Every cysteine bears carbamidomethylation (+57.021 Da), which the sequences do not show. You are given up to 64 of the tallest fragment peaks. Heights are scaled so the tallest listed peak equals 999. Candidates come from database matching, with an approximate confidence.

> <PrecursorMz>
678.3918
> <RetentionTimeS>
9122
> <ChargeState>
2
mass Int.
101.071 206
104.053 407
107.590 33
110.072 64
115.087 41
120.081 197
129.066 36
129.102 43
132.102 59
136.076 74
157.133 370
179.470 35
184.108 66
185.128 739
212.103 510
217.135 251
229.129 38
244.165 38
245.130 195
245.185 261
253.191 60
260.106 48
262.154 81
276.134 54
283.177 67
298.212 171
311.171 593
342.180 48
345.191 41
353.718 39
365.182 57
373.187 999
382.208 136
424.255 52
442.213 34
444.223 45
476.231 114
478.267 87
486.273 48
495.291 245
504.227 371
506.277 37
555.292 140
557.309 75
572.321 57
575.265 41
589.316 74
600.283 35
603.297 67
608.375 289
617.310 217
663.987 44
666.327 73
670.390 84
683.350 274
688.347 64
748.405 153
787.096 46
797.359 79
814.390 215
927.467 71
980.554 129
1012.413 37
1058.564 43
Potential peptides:
1. ALIPNVPFQMLL: 99%
Modifications: none
Monoisotopic mass: 1354.7683 Da
Precursor mass error: +0.6 ppm
Bonds covered: 6 of 11
Organism: Dicentrarchus labrax
Neutral mass: 1354.769 Da
Specificity: one end was not made by the enzyme
Annotation:
* 101.071 = imm. Q
* 104.053 = imm. M
* 120.081 = imm. F
* 132.102 = y1
* 157.133 = a2
* 185.128 = b2
* 245.185 = y2
* 298.212 = b3
* 311.171 = internal-PNV
* 373.187 = internal-PFQ
* 424.255 = internal-IPNV
* 486.273 = y4-H2O
* 504.227 = internal-PFQM
* 555.292 = internal-PNVPF
* 608.375 = b6
* 617.310 = internal-PFQML
* 683.350 = internal-PNVPFQ
* 748.405 = y6
* 980.554 = b9
* 1058.564 = y9

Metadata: The sample was obtained from Dicentrarchus labrax. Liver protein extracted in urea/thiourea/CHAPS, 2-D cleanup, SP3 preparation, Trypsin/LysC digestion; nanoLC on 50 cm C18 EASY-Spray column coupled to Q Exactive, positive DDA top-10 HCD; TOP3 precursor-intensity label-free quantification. The sample: material: liver; time: 85 days of feeding. The proteins had been digested by trypsin. Run on Q Exactive.